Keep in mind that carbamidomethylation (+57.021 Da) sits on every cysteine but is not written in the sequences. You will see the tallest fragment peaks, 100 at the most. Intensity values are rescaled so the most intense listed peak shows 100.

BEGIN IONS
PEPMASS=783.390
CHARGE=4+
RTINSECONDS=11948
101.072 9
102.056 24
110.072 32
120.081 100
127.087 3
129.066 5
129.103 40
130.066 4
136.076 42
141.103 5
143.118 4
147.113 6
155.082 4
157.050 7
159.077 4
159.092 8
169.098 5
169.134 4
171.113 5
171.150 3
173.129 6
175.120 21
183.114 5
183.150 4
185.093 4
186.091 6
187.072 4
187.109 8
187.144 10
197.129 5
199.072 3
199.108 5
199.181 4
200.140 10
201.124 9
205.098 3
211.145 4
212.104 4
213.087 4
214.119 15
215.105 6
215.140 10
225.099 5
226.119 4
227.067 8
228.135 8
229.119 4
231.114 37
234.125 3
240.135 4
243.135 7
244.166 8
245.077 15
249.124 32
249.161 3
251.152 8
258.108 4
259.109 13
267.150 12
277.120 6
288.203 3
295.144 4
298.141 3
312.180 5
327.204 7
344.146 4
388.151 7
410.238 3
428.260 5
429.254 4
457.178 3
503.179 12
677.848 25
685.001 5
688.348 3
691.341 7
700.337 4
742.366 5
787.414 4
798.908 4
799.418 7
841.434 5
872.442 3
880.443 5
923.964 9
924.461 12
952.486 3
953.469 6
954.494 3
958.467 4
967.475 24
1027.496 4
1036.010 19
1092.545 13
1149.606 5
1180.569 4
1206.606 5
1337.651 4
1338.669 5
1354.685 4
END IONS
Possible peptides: {"EFEDVVNILHSSYLEPTSVTNFNYRR with an M+1 precursor": 0.85, "none of these": 0.15}
PTMs: none
Chemical formula: C140H209N37O45
Calculated monoisotopic mass: 3128.5203 Da
Bond coverage: 10 of 25
Source protein: Protein TASOR (TASOR, Q9UK61)
Taxon: Homo sapiens
Labelled peaks: 175.12: y1+ | 1354.69: y11+ | 677.85: y11++ | 742.37: y12++ | 798.91: y13++ | 880.44: y14++ | 923.96: y15++ | 967.48: y16++ | 1036.01: y17++ | 1092.55: y18++ | 277.12: b2+ | 952.49: y7-H2O+ | 953.47: y7-NH3+ | 1337.65: y11-NH3+ | 958.47: y16-H2O++ | 1027.50: y17-NH3++ | 259.11: b2-H2O+ | 388.15: b3-H2O+ | 503.18: b4-H2O+ | 102.06: a1+ | 249.12: a2+ | 169.10: int. SV-H2O | 171.11: int. PT-CO | 173.13: int. VT-CO | 183.11: int. VT-H2O | 187.11: int. SV | 199.11: int. PT | 200.14: int. NI-CO | 201.12: int. VT | 214.12: int. VN | 215.11: int. DV | 215.14: int. LE-CO | 225.10: int. HS | 227.07: int. ED-H2O | 228.14: int. NI | 243.14: int. LE | 245.08: int. ED | 251.15: int. LH | 327.20: int. VNI | 344.15: int. EDV | 110.07: immonium H | 120.08: immonium F | 136.08: immonium Y | 924.46: y15++ isotope

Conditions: The sample originates from Homo sapiens. Sample conditions: material: peripheral blood mononuclear cells; treatment: inflammatory stimulation; extract: nuclear proteins; method: Q Exactive LC-MS/MS. Protein cleavage by trypsin. The method of fragmentation was HCD.